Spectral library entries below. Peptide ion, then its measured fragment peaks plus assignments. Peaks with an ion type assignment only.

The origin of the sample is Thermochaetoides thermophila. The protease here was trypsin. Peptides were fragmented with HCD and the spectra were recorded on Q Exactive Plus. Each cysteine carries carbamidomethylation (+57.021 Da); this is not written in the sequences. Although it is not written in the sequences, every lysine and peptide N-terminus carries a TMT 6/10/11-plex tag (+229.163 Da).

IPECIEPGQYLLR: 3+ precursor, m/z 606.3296
102.055;3.1% (imm(E))
133.043;12.1% (imm(C(cam)))
136.075;3.5% (imm(Y))
155.081;2.3% (internal PG)
175.118;7.1% (y1)
227.102;2.7% (internal PE)
230.169;9.2% (intact tag)
271.179;2.2% (y2-NH3)
283.139;6.7% (internal PGQ)
288.202;3.1% (y2)
315.258;5.3% (a1)
343.253;24.4% (b1)
387.133;5.0% (internal PEC)
401.286;3.4% (y3)
423.744;13.7% (y7++)
446.202;2.9% (internal PGQY)
541.353;2.3% (a3)
559.287;2.4% (internal PGQYL)
564.349;8.5% (y4)
569.348;26.8% (b3)
692.408;5.8% (y5)
701.383;8.5% (a4)
729.379;49.6% (b4)
732.406;2.5% (y6-NH3)
749.429;19.7% (y6)
814.470;5.0% (a5)
829.455;5.2% (y7-NH3)
842.464;12.1% (b5)
846.481;100.0% (y7)
943.511;2.6% (a6)
957.511;5.9% (y8-H2O)
971.506;12.5% (b6)
975.524;12.3% (y8)
1088.608;2.6% (y9)
Estimated confidence: firm, 99%

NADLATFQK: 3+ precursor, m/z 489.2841
120.080;63.2% (imm(F))
155.081;4.0% (internal AT-H2O)
173.092;3.2% (internal AT)
221.128;15.7% (internal TF-CO)
230.169;24.4% (intact tag)
244.156;8.8% (y2-NH3++)
249.122;3.1% (internal TF)
252.670;2.6% (y2++)
276.133;4.5% (internal FQ)
317.691;3.6% (y3-NH3++)
326.203;3.1% (y3++)
344.212;5.2% (b1)
376.274;84.8% (y1)
387.255;3.0% (a2)
415.249;15.9% (b2)
486.323;5.7% (y2-H2O)
487.307;27.8% (y2-NH3)
504.333;81.1% (y2)
530.276;100.0% (b3)
615.366;4.3% (a4)
643.359;73.2% (b4)
651.401;35.1% (y3)
686.401;5.6% (a5)
714.397;50.1% (b5)
752.449;16.2% (y4)
787.450;3.9% (a6)
797.434;34.0% (b6-H2O)
815.444;19.7% (b6)
Estimated confidence: firm, 99%

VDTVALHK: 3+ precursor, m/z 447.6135
110.071;42.9% (imm(H))
223.155;2.1% (internal LH-CO)
230.169;35.9% (intact tag)
251.149;3.8% (internal LH)
257.170;79.6% (y2++)
301.242;4.3% (a1)
313.712;6.1% (y3++)
329.237;6.9% (b1)
349.230;4.5% (y4++)
376.274;93.6% (y1)
444.264;36.5% (b2)
495.323;3.2% (y2-H2O)
513.333;90.6% (y2)
517.317;8.3% (a3)
527.301;9.8% (b3-H2O)
545.312;74.6% (b3)
616.385;16.3% (a4)
626.367;4.8% (b4-H2O)
626.417;17.5% (y3)
644.380;70.3% (b4)
687.422;9.5% (a5)
697.456;15.1% (y4)
715.417;100.0% (b5)
800.508;4.9% (a6)
828.501;23.6% (b6)
Estimated confidence: firm, 99%

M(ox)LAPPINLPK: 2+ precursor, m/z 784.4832
230.170;16.1% (intact tag)
376.274;6.0% (y1)
377.205;7.7% (b1)
422.238;3.2% (internal PPIN)
426.290;7.5% (b2-CH4SO)
462.295;3.0% (a2)
473.327;40.0% (y2)
490.288;9.4% (b2)
497.327;33.5% (b3-CH4SO)
504.325;20.3% (y7++)
533.330;3.0% (a3)
535.322;6.2% (internal PPINL)
561.325;25.1% (b3)
586.411;5.4% (y3)
594.378;1.9% (b4-CH4SO)
700.455;8.0% (y4)
752.485;100.0% (precursor-CH4SO++)
804.518;2.6% (b6-CH4SO)
813.539;1.7% (y5)
868.518;1.8% (b6)
910.591;8.6% (y6)
918.559;6.1% (b7-CH4SO)
982.560;3.2% (b7)
990.621;2.5% (y7-NH3)
1007.643;56.6% (y7)
1031.642;7.2% (b8-CH4SO)
1078.680;7.0% (y8)
1095.645;2.7% (b8)
1191.768;2.7% (y9)
Estimated confidence: firm, 99%

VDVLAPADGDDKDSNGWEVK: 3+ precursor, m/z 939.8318
159.091;12.2% (imm(W))
230.170;100.0% (intact tag)
301.243;13.9% (a1)
329.237;22.9% (b1)
376.275;70.4% (y1)
444.264;58.7% (b2)
475.343;33.1% (y2)
543.333;40.9% (b3)
656.417;44.4% (b4)
727.453;84.4% (b5)
760.925;52.1% (y9++)
818.437;49.9% (y10++)
885.465;33.2% (b13++)
904.465;96.2% (y12++)
933.832;21.7% (precursor-H2O+++)
934.172;41.8% (precursor-H2O+++ isotope)
1010.569;31.1% (b8)
1046.023;63.0% (y15++)
1048.558;28.1% (y7)
1081.538;41.3% (y16++)
1138.080;17.3% (y17++)
1182.614;20.6% (b10)
1187.615;23.6% (y18++)
1245.123;13.9% (y19++)
Estimated confidence: firm, 99%